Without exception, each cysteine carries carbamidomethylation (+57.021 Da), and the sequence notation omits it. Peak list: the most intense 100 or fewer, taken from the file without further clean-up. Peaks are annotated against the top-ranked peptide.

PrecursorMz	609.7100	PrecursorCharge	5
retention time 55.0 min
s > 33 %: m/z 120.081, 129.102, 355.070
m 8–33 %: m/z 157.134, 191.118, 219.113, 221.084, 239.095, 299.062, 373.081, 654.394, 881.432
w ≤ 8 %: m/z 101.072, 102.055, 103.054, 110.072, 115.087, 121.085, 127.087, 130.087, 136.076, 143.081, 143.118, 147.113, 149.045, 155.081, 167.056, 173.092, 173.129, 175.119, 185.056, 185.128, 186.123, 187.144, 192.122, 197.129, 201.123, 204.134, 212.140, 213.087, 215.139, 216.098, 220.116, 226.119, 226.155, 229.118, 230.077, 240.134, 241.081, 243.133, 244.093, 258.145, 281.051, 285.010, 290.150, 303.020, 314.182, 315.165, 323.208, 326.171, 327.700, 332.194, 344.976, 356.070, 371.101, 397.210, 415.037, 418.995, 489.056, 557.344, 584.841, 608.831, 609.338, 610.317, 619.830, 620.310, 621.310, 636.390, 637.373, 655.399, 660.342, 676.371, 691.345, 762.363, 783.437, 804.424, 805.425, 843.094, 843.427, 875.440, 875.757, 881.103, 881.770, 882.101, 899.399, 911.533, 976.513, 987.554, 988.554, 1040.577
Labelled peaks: imm(Q) 101.07 | imm(E) 102.06 | imm(F) 120.08 | imm(F) 13C 121.09 | y1-H2O 129.10 | y1-NH3 130.09 | y1 147.11 | y2-H2O 186.12 | a2 191.12 | a2 13C 192.12 | y2 204.13 | b2 219.11 | b2 13C 220.12 | b3 290.15 | y3-H2O 314.18 | y3-NH3 315.17 | PPK internal 323.21 | y6++ 327.70 | y3 332.19 | y5 557.34 | y10++ 584.84 | y6-NH3 637.37 | y6 654.39 | y6 13C 655.40 | y7 783.44 | y22+++ 881.10 | y22+++ 13C 881.43 | y22+++ 13C2 881.77 | y22+++ 13C3 882.10 | y8 911.53 | y9 1040.58
Candidate: FAALDNEEEDKEEEIIKEKEPPKQGK with an M+1 precursor
Match confidence: good, 90%
Other candidates: n/a
Molecular formula: C132H211N33O49 | Backbone bonds with an ion: 12 of 25 | Organism: Homo sapiens | Measured neutral mass: 3043.514 Da (M+1 peak)

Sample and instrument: The sample was prepared from Homo sapiens. Recorded for this sample: material: peripheral blood mononuclear cells; treatment: inflammatory stimulation; extract: nuclear proteins; method: Q Exactive LC-MS/MS. Digestion protease: trypsin. Fragmented using HCD.